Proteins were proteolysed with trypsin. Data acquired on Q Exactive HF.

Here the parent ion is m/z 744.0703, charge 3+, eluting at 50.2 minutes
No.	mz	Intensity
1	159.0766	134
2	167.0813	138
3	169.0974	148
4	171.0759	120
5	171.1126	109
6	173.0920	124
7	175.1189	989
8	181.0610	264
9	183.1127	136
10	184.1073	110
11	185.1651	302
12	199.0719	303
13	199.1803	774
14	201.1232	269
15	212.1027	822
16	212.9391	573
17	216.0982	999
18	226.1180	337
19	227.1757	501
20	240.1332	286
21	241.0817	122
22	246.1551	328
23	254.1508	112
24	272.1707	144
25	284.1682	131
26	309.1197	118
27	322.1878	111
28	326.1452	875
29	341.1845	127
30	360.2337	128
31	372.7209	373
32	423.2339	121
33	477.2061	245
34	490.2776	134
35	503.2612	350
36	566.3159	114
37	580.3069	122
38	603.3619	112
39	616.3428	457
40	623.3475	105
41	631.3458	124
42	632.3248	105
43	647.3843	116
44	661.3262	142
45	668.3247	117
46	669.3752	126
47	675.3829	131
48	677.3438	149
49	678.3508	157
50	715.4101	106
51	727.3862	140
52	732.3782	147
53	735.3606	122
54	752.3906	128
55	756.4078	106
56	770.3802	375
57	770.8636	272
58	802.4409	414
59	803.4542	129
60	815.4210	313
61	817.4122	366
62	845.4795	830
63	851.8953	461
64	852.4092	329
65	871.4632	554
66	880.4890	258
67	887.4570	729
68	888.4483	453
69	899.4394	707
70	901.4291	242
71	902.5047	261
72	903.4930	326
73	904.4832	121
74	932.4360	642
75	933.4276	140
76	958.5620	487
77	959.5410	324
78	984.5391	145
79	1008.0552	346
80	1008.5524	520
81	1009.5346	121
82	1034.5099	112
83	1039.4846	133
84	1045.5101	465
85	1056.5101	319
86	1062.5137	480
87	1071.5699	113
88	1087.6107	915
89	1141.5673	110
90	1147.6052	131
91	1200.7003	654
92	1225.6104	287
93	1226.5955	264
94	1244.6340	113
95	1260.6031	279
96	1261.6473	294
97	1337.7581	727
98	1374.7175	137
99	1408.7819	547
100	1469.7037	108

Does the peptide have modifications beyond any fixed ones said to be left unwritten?
No, none to report.

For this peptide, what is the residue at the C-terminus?
That is arginine (R).

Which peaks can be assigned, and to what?
y(1) (175.1189), b(2)-NH3 (199.0719), b(2) (216.0982), int(LAH) (322.1878), int(NPN) (326.1452), y(3) (360.2337), y(7)++ (372.7209), int(PALAH) (490.2776), int(PALAHL) (603.3619), y(6) (647.3843), y(12)++ (669.3752), b(13)-H2O++ (678.3508), b(14)-NH3++ (735.3606), y(16)++ (845.4795), y(17)++ (902.5047), y(9) (958.5620), y(18)++ (959.5410), y(19)++ (1008.0552), y(19)++ iso1 (1008.5524), y(10) (1087.6107), y(11) (1200.7003), y(12) (1337.7581), y(13) (1408.7819)

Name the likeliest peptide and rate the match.
TNPNNPALAHLETIPTSVGKR
Conf.: 99%
Likely also present: ASVTAVYADQDTEKETVFTR, 3+, precursor 744.37. Ions: b(2) (159.0766), y(3) (423.2339), y(5) (623.3475), y(6) (752.3906), y(7) (880.4890), y(8) (1009.5346), y(10) (1225.6104)